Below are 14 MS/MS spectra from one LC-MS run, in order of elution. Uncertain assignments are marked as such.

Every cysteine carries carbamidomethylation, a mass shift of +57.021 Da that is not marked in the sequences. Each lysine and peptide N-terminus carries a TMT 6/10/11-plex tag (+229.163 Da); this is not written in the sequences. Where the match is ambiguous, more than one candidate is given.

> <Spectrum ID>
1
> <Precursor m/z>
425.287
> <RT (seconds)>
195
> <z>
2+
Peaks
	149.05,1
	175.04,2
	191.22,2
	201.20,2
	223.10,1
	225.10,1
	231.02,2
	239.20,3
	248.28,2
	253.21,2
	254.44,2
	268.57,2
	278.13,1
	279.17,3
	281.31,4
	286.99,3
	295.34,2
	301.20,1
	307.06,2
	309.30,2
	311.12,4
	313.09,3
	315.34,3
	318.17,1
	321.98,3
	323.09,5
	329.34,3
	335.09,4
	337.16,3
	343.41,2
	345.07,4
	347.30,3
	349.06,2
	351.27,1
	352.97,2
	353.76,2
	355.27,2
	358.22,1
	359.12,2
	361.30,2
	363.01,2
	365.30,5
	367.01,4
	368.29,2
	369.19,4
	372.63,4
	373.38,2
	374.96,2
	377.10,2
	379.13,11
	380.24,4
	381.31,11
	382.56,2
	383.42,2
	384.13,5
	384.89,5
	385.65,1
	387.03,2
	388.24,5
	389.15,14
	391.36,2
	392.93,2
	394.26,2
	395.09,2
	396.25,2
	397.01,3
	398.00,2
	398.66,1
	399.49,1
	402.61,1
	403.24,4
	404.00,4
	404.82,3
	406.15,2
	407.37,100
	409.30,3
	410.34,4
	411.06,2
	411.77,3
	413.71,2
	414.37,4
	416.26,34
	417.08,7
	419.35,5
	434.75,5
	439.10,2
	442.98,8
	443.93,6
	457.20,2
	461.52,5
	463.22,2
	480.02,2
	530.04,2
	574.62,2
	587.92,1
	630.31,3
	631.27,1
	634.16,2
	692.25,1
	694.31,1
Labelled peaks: no ion series assigned
Best hit: no reliable match
Observed mass: 848.559 Da

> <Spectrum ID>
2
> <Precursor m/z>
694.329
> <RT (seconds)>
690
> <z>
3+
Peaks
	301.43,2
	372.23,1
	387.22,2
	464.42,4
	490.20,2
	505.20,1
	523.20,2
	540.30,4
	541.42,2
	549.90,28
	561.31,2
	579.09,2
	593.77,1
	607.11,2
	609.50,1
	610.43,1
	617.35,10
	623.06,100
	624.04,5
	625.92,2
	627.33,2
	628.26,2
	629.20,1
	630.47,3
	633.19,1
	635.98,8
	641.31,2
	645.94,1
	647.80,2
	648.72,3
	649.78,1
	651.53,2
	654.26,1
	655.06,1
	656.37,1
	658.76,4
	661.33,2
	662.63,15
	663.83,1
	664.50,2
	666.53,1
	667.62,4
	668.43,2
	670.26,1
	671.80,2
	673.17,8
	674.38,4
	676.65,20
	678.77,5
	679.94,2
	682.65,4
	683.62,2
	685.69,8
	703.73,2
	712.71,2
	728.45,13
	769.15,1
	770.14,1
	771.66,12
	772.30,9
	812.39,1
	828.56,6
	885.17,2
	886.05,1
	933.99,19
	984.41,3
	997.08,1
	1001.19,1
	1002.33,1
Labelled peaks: no ion series assigned
Best hit: unidentified
Observed mass: 2079.965 Da

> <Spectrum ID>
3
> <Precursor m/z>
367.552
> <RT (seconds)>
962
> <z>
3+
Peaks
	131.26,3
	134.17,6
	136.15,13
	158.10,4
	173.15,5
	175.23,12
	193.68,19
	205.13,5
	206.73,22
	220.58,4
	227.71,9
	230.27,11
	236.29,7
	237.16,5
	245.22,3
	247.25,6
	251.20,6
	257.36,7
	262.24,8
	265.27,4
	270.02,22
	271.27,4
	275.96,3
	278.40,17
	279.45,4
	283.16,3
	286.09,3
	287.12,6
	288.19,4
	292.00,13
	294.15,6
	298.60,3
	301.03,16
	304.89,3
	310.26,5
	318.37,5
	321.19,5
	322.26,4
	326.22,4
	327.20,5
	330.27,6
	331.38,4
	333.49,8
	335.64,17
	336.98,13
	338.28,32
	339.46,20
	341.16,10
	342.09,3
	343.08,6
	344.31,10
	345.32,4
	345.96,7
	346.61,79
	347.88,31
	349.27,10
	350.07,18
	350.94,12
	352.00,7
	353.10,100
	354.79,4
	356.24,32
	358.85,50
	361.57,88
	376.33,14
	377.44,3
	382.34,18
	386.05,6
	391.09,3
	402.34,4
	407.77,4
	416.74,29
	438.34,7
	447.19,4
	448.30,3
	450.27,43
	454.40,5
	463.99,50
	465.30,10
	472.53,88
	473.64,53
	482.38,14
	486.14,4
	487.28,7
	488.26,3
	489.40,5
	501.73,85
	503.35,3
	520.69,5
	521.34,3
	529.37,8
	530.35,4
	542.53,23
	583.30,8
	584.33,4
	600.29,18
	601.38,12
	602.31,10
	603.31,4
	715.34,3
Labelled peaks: no ion series assigned
Best hit: none found
Observed mass: 1099.634 Da

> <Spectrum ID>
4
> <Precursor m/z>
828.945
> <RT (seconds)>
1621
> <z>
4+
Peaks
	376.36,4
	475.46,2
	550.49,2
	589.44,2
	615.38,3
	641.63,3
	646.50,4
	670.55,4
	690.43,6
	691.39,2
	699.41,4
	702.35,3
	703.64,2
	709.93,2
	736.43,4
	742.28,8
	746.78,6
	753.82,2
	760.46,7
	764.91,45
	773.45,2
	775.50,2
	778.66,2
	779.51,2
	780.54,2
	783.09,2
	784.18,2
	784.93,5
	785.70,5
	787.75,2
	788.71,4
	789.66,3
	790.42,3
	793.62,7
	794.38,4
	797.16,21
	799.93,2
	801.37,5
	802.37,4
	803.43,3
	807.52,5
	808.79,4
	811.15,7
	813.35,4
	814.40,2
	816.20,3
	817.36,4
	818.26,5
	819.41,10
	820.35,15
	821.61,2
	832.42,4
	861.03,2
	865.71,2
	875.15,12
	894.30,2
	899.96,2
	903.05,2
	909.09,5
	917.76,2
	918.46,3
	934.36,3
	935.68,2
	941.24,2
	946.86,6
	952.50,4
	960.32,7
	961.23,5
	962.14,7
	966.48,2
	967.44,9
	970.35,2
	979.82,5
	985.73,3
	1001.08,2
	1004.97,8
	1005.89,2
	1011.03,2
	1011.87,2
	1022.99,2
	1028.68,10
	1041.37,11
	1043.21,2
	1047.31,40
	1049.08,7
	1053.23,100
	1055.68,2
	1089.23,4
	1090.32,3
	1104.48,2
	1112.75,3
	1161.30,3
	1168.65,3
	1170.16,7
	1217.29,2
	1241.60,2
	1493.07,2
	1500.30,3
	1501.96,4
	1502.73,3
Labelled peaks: no ion series assigned
Best hit: no peptide assigned
Observed mass: 3311.751 Da

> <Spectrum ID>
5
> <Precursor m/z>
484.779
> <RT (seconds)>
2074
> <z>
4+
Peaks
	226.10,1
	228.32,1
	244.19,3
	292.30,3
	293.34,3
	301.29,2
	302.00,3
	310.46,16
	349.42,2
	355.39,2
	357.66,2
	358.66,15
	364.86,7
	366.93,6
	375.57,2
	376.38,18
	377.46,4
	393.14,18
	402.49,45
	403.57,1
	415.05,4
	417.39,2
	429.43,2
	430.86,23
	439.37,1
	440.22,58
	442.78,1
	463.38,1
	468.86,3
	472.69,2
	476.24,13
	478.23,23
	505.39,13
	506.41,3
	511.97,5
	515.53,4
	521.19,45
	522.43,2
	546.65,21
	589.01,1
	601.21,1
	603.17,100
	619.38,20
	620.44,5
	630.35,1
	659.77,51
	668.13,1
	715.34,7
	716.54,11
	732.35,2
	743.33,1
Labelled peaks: no ion series assigned
Best hit: none found
Observed mass: 1935.087 Da

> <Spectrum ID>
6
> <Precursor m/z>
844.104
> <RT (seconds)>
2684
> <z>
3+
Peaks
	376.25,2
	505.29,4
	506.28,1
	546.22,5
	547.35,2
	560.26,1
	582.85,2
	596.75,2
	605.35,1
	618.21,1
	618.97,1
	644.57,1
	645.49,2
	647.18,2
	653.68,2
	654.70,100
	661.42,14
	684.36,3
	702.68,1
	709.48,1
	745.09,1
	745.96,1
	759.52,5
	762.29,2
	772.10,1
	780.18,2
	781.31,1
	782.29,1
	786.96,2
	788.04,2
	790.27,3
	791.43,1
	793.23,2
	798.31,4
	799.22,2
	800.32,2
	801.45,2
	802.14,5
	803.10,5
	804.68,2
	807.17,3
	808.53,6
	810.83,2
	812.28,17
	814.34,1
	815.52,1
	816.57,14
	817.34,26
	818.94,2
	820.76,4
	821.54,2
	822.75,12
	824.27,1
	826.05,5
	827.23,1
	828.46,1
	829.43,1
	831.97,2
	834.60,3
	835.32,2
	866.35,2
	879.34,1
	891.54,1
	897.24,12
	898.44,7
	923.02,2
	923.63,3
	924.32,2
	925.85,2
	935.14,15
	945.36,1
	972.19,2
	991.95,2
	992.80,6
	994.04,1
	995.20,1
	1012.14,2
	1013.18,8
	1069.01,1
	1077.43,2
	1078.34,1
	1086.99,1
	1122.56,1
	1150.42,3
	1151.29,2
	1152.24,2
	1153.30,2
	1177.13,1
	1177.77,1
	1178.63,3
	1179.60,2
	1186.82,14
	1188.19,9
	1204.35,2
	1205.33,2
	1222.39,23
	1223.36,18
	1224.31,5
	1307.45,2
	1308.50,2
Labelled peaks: no ion series assigned
Best hit: no confident match
Observed mass: 2529.290 Da

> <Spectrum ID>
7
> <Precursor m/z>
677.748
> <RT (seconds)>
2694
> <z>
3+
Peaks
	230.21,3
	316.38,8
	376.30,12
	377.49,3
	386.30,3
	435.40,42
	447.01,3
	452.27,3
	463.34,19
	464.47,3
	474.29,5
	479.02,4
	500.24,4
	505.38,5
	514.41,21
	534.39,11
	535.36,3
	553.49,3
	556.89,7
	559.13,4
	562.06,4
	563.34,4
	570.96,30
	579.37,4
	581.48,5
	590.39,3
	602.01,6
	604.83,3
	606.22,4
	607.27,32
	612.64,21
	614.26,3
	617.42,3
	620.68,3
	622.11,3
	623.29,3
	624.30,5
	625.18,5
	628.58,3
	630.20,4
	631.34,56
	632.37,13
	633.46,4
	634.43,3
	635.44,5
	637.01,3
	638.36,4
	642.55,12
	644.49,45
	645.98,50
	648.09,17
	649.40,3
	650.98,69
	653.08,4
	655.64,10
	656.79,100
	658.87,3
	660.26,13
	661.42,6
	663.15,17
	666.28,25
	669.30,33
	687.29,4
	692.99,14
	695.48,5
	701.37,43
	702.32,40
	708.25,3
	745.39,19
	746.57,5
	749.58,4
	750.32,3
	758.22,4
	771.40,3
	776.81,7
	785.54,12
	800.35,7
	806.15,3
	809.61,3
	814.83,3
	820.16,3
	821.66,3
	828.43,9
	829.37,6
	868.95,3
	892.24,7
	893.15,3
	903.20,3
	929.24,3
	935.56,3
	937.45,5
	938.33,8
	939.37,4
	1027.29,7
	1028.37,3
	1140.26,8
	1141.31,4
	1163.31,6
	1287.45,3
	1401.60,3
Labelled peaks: no ion series assigned
Best hit: not identified
Observed mass: 2030.222 Da

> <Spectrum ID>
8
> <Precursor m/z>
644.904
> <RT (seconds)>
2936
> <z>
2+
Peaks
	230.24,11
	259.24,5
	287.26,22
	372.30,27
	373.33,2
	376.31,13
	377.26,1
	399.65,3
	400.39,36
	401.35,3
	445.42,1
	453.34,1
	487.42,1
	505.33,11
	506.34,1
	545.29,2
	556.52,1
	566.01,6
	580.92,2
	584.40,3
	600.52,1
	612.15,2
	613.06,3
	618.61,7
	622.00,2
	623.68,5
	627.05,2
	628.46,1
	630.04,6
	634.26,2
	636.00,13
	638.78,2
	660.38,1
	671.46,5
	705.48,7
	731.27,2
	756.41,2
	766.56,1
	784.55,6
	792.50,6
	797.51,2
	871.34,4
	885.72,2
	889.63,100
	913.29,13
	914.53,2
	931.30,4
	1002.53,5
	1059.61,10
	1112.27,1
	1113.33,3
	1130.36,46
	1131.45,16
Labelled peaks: 889.63 y6, 400.39 b2, 372.30 a2, 287.26 b1, 376.31 y1, 636.00 parent-H2O²⁺, 505.33 y2, 705.48 y4, 618.61 y3, 784.55 b6, 792.50 y5, 1002.53 y7, 259.24 a1, 671.46 b5, 401.35 b2+i, 584.40 b4, 766.56 b6-H2O, 377.26 y1+i, 506.34 y2+i
Best hit: GLPSSIEK (prob. 90%)
Modified residues: only the fixed ones | Matched intensity: 62% | Cleavages seen: 7 of 7 | Observed mass: 1287.793 Da

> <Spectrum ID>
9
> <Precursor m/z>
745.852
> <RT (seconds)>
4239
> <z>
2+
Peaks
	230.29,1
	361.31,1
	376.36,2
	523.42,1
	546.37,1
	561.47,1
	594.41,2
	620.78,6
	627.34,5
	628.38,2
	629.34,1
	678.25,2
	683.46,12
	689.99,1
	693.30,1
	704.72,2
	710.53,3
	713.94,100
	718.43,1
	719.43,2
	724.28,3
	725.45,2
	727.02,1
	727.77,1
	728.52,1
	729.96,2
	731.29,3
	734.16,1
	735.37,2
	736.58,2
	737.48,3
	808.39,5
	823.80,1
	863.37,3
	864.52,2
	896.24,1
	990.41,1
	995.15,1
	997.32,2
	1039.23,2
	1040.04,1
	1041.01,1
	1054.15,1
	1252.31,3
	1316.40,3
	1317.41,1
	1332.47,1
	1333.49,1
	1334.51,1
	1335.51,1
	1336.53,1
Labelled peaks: 683.46 y5, 808.39 b5, 1316.40 b9, 1317.41 b9+i
Best hit: MANM(+15.99)DFVFDR (prob. 85%)
Modified residues: oxidation on M4 | Matched intensity: 10% | Cleavages seen: 2 of 9 | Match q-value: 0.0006 | From protein: Cap-specific mRNA (nucleoside-2'-O-)-methyltransferase 1 (CMTR1, Q8N1G2) | Species: Homo sapiens | Observed mass: 1489.689 Da

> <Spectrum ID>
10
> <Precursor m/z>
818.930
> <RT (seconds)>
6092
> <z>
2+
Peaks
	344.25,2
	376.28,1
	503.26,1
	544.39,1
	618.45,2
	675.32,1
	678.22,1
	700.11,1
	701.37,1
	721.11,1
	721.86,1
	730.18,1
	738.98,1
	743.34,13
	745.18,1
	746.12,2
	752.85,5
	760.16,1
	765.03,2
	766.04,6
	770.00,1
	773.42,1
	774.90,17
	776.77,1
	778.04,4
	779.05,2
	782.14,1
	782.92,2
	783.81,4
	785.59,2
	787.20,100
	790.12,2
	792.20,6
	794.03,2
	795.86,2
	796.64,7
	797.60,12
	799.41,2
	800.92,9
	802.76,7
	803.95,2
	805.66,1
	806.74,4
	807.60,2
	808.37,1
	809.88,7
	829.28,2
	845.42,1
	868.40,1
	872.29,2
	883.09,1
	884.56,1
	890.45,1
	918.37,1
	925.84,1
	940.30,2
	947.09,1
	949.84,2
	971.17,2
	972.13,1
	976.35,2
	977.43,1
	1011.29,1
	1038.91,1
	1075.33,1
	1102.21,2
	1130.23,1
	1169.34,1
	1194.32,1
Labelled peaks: 809.88 parent-H2O²⁺, 976.35 b6, 977.43 b6+i
Best hit: NVTWVM(+15.99)VNLCR (prob. 90%)
Modified residues: oxidation on M6 | Matched intensity: 4% | Cleavages seen: 1 of 10 | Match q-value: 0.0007 | From protein: Importin subunit alpha-3 (KPNA4, O00629) | Species: Homo sapiens | Observed mass: 1635.845 Da

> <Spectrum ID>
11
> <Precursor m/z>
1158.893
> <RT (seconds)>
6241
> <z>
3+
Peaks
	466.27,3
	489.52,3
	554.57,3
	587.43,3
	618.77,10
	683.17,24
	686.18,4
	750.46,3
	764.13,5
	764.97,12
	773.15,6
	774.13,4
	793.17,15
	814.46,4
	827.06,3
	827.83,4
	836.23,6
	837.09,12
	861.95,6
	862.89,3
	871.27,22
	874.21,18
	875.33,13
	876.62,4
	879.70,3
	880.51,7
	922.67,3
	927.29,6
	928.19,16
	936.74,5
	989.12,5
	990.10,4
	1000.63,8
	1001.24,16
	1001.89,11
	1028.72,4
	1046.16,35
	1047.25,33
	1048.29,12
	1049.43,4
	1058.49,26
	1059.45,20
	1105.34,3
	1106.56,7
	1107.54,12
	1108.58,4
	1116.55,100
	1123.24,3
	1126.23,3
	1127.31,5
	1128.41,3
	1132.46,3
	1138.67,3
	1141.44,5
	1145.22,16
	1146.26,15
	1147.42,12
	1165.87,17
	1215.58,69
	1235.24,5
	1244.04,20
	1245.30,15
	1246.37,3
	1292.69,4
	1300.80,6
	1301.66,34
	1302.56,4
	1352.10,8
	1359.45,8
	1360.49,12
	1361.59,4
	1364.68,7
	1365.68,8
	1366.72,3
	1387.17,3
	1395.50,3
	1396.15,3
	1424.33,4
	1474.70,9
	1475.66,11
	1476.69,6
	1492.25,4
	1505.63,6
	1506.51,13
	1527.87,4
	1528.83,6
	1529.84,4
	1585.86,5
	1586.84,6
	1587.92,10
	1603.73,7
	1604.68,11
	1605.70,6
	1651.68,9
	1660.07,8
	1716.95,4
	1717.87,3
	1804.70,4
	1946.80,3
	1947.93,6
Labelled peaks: no ion series assigned
Best hit: unassigned
Observed mass: 3473.657 Da

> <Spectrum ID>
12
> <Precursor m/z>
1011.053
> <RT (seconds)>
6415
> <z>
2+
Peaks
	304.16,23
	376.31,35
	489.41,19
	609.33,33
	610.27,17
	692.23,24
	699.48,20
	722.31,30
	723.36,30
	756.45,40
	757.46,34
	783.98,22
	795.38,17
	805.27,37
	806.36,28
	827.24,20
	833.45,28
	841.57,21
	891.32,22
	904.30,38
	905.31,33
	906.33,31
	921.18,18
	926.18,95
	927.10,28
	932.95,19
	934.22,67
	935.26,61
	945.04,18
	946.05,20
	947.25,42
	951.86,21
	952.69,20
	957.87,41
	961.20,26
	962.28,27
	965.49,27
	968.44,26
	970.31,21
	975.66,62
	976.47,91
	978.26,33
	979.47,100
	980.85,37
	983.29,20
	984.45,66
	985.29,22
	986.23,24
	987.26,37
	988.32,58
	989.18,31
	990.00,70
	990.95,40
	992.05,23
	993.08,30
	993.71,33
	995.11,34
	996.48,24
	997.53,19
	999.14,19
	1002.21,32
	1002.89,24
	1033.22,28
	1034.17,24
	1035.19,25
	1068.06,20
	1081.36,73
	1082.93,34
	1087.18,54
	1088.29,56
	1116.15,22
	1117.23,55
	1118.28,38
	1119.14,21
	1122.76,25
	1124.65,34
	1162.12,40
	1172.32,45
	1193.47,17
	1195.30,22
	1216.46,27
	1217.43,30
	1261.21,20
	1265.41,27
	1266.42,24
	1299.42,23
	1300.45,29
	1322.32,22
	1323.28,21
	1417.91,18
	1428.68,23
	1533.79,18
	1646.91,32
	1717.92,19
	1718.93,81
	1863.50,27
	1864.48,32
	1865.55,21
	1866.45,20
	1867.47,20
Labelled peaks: 756.45 y5, 904.30 b6, 987.26 y7, 805.27 b5, 376.31 y1, 1033.22 b7, 692.23 b4, 699.48 y4, 827.24 y6, 489.41 y2, 1193.47 b8
Best hit: CSQSLVECAGPLLK picked at isotope +1 (prob. 85%)
Modified residues: only the fixed ones | Matched intensity: 10% | Cleavages seen: 9 of 13 | Observed mass: 2020.091 Da (M+1 peak)

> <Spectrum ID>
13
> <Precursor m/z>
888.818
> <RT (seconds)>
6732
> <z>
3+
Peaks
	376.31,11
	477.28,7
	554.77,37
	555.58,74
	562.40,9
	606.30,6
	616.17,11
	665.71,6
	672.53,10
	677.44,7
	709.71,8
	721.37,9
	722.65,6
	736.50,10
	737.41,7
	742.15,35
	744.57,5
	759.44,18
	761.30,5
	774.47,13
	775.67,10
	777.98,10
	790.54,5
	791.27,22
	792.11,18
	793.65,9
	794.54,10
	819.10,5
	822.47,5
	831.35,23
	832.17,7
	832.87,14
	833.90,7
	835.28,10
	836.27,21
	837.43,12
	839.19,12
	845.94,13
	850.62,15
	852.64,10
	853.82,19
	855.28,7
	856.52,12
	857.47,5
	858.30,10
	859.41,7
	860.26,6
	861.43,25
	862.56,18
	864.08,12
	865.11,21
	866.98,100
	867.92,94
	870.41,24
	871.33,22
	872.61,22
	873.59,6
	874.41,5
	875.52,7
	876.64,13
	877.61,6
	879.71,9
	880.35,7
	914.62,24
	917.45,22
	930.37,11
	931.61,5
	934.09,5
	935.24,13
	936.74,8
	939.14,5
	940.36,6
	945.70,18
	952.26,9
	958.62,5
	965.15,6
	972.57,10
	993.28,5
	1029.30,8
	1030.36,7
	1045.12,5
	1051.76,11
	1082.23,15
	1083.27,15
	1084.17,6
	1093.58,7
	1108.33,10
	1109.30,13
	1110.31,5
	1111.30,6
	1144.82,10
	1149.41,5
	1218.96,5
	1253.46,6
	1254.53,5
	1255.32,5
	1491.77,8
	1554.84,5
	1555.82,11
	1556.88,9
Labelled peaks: no ion series assigned
Best hit: no peptide assigned
Observed mass: 2663.432 Da

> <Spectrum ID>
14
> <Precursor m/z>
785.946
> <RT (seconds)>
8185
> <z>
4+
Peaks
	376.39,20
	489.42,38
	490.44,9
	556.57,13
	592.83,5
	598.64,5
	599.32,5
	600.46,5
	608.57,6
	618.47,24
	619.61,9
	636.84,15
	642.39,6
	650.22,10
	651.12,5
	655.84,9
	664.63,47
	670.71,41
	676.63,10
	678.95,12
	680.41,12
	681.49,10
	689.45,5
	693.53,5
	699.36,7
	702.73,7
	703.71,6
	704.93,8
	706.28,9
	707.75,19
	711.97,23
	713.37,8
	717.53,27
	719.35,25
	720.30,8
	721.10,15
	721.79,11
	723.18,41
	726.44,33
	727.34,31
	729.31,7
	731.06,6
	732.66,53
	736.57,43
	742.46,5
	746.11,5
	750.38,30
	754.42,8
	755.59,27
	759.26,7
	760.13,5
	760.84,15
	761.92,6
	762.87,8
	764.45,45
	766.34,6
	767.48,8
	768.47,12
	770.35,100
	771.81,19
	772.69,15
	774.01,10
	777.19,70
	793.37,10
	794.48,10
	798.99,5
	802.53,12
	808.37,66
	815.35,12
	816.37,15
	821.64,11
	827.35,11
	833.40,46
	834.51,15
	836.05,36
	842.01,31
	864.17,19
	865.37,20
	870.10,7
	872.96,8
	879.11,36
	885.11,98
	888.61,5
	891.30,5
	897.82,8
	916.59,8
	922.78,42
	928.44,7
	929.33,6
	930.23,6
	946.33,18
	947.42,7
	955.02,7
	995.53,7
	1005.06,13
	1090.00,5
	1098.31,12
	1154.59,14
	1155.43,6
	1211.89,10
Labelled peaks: 770.35 b15³⁺, 885.11 b18³⁺, 808.37 b16³⁺, 732.66 b14³⁺, 833.40 y5, 922.78 b19³⁺, 670.71 b13³⁺, 489.42 y2, 719.35 y4, 618.47 y3, 376.39 y1, 834.51 y5+i, 1154.59 b15²⁺, 1005.06 b13²⁺, 1098.31 b14²⁺, 1211.89 b16²⁺, 619.61 y3+i, 490.44 y2+i, 897.82 b11²⁺, 720.30 y4+i
Best hit: LEQEKELLHSQNTWLNTELK (prob. 95%)
Modified residues: only the fixed ones | Matched intensity: 37% | Cleavages seen: 8 of 19 | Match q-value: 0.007 | From protein: Nucleoprotein TPR (TPR, P12270) | Species: Homo sapiens | Observed mass: 3139.755 Da

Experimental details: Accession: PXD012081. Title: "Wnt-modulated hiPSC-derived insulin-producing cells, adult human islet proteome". The biological source of the sample is Homo sapiens. The digesting enzyme was trypsin. MS/MS on Orbitrap Fusion, fragmentation by CID. Fragment masses are of low resolution, good to about 0.5 m/z.